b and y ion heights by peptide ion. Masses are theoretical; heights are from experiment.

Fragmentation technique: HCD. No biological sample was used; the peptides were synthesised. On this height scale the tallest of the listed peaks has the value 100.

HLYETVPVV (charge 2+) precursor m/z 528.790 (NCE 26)
118.0863 : 9 [y1]
217.1547 : 6 [y2]
251.1503 : 11 [b2]
314.2074 : 66 [y3]
372.1898 : 7 [b6^2]
420.7162 : 10 [b7^2]
543.2562 : 5 [b4]
644.3038 : 19 [b5]
743.3723 : 100 [b6]
939.4935 : 13 [b8]

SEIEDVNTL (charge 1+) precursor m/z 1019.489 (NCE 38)
132.1019 : 1 [y1]
217.0819 : 100 [b2]
233.1496 : 4 [y2]
330.1660 : 38 [b3]
459.2086 : 8 [b4]
574.2355 : 8 [b5]
673.3039 : 2 [b6]

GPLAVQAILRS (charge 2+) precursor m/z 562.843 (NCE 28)
155.0815 : 41 [b2]
262.1510 : 18 [y2]
268.1656 : 44 [b3]
339.2027 : 50 [b4]
375.2350 : 17 [y3]
393.7452 : 2 [y7^2]
438.2711 : 38 [b5]
485.8058 : 1 [y9^2]
488.3191 : 20 [y4]
510.3217 : 44 [b10^2]
534.3322 : 12 [y10^2]
559.3562 : 45 [y5]
566.3297 : 10 [b6]
637.3668 : 7 [b7]
687.4148 : 100 [y6]
750.4509 : 6 [b8]
786.4832 : 76 [y7]
857.5203 : 68 [y8]
863.5349 : 5 [b9]
970.6044 : 21 [y9]

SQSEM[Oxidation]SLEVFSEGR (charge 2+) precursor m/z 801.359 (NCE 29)
175.1190 : 8 [y1]
216.0979 : 96 [b2]
232.1404 : 37 [y2]
303.1299 : 22 [b3]
361.1830 : 15 [y3]
432.1725 : 11 [b4]
448.2150 : 61 [y4]
579.2079 : 5 [b5]
585.7766 : 5 [y10^2]
595.2834 : 97 [y5]
650.2979 : 3 [y11^2]
666.2399 : 4 [b6]
693.8139 : 3 [y12^2]
694.3519 : 74 [y6]
779.3240 : 4 [b7]
823.3945 : 100 [y7]
936.4785 : 46 [y8]
1007.4350 : 3 [b9]
1023.5106 : 85 [y9]
1170.5459 : 36 [y10]
1299.5885 : 17 [y11]
1386.6206 : 59 [y12]

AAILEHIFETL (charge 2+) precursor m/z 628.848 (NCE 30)
132.1019 : 52 [y1]
143.0815 : 19 [b2]
233.1496 : 100 [y2]
256.1656 : 33 [b3]
362.1922 : 6 [y3]
369.2496 : 5 [b4]
498.2922 : 5 [b5]
563.3006 : 4 [b10^2]
635.3511 : 38 [b6]
748.4352 : 53 [b7]
759.4036 : 8 [y6]
888.4462 : 6 [y7]
895.5036 : 36 [b8]
1001.5302 : 20 [y8]
1024.5463 : 62 [b9]
1114.6143 : 10 [y9]
1125.5939 : 12 [b10]

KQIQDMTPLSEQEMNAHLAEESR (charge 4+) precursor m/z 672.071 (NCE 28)
175.1190 : 21 [y1]
262.1510 : 14 [y2]
423.2129 : 14 [b7^2]
471.7393 : 14 [b8^2]
520.2361 : 7 [y4]
579.2720 : 21 [y10^2]
591.2733 : 29 [y5]
613.3304 : 36 [b5]
614.2880 : 79 [y16^3]
643.7933 : 21 [y11^2]
704.3574 : 14 [y6]
707.8226 : 21 [y12^2]
744.3709 : 29 [b6]
772.3439 : 29 [y13^2]
815.8599 : 100 [y14^2]
841.4163 : 21 [y7]
845.4186 : 64 [b7]
872.4020 : 21 [y15^2]
920.9283 : 71 [y16^2]

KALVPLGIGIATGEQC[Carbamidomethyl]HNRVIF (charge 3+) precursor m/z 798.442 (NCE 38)
166.0863 : 29 [y1]
200.1394 : 36 [b2]
279.1703 : 4 [y2]
313.2234 : 93 [b3]
412.2918 : 100 [b4]
425.2815 : 4 [b9^2]
534.3398 : 20 [y4]
648.3828 : 40 [y5]
679.4501 : 27 [b7]
680.8250 : 9 [y11^2]
716.3435 : 9 [y12^2]
772.8856 : 4 [y13^2]
785.4417 : 31 [y6]
792.5342 : 4 [b8]
801.3963 : 4 [y14^2]
849.5557 : 27 [b9]
886.4490 : 9 [y16^2]
942.9911 : 4 [y17^2]
945.4724 : 27 [y7]
962.6397 : 4 [b10]
991.5175 : 9 [y18^2]
1073.5309 : 31 [y8]
1202.5735 : 13 [y9]
1259.5950 : 36 [y10]
1360.6427 : 24 [y11]
1431.6798 : 20 [y12]

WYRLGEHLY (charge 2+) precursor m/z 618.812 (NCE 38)
182.0812 : 10 [y1]
295.1652 : 8 [y2]
350.1499 : 2 [b2]
432.2242 : 3 [y3]
471.7327 : 30 [b7^2]
506.2510 : 9 [b3]
528.2747 : 2 [b8^2]
619.3351 : 7 [b4]
676.3566 : 7 [b5]
805.3992 : 100 [b6]
887.4734 : 5 [y7]
942.4581 : 35 [b7]
1050.5367 : 6 [y8]

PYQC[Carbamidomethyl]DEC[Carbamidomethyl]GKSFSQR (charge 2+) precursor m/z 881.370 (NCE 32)
175.1190 : 15 [y1]
261.1234 : 30 [b2]
389.1819 : 50 [b3]
624.3100 : 85 [y5]
687.2823 : 20 [y11^2]
751.3116 : 30 [y12^2]
809.4265 : 55 [y7]
832.8432 : 70 [y13^2]
969.4571 : 65 [y8]
1098.4996 : 75 [y9]
1213.5266 : 55 [y10]
1373.5573 : 100 [y11]
1501.6158 : 45 [y12]
1664.6792 : 25 [y13]

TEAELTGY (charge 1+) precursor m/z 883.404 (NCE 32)
182.0812 : 16 [y1]
231.0975 : 100 [b2]
239.1026 : 20 [y2]
302.1347 : 86 [b3]
340.1503 : 26 [y3]
431.1772 : 95 [b4]
453.2344 : 12 [y4]
544.2613 : 20 [b5]
582.2770 : 3 [y5]
645.3090 : 9 [b6]
702.3304 : 4 [b7]

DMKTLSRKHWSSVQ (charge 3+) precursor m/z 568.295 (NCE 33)
147.0764 : 100 [y1]
246.1448 : 10 [y2]
247.0747 : 3 [b2]
375.1697 : 2 [b3]
476.2173 : 4 [b4]
480.7684 : 1 [b8^2]
514.2752 : 2 [y8^2]
549.2979 : 3 [b9^2]
589.3014 : 2 [b5]
614.3333 : 2 [y10^2]
664.8571 : 9 [y11^2]
685.8535 : 5 [b11^2]
728.9046 : 9 [y12^2]
778.9037 : 13 [b13^2]
960.5295 : 1 [b8]

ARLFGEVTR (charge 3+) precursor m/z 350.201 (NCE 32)
175.1190 : 74 [y1]
188.1212 : 3 [y3^2]
228.1455 : 76 [b2]
276.1666 : 100 [y2]
341.2296 : 41 [b3]
375.2350 : 97 [y3]
488.2980 : 18 [b4]
504.2776 : 20 [y4]
545.3195 : 53 [b5]
561.2991 : 38 [y5]
674.3621 : 30 [b6]
708.3675 : 1 [y6]